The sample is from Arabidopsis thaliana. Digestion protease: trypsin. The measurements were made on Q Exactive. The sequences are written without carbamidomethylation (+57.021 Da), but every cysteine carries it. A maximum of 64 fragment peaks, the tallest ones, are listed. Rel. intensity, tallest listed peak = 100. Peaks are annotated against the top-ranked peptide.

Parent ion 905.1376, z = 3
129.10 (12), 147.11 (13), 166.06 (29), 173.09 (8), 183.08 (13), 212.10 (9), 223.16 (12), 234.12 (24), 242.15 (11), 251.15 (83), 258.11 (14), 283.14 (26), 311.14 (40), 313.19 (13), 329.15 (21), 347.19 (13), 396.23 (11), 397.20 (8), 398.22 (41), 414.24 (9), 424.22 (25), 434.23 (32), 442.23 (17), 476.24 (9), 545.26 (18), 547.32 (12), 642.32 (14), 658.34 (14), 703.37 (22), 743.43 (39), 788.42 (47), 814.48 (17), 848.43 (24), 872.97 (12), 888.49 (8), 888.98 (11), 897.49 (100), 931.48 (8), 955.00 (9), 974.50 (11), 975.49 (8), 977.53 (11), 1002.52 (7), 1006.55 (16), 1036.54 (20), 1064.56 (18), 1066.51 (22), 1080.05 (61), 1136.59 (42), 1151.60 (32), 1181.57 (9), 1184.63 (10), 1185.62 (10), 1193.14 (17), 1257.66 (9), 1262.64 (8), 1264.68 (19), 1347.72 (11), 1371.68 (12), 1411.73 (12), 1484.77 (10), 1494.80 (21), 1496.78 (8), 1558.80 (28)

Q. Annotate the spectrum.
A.
147.11	y1
347.19	y3
476.24	y4
788.42	y7
974.50	y8
1184.63	y10
897.49	y15++
955.00	y16++
1036.54	y17++
1080.05	y18++
1136.59	y19++
1193.14	y20++
258.11	b3
329.15	b4
442.23	b5
129.10	y1-H2O
888.49	y15-H2O++
888.98	y15-NH3++
183.08	b2-H2O
311.14	b4-H2O
424.22	b5-H2O
173.09	a2
414.24	a5
242.15	int. GAL
313.19	int. PSK
642.32	int. PSKEEA

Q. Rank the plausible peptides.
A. EAGALLSYDPNLREPLWPSKEEAK, almost certain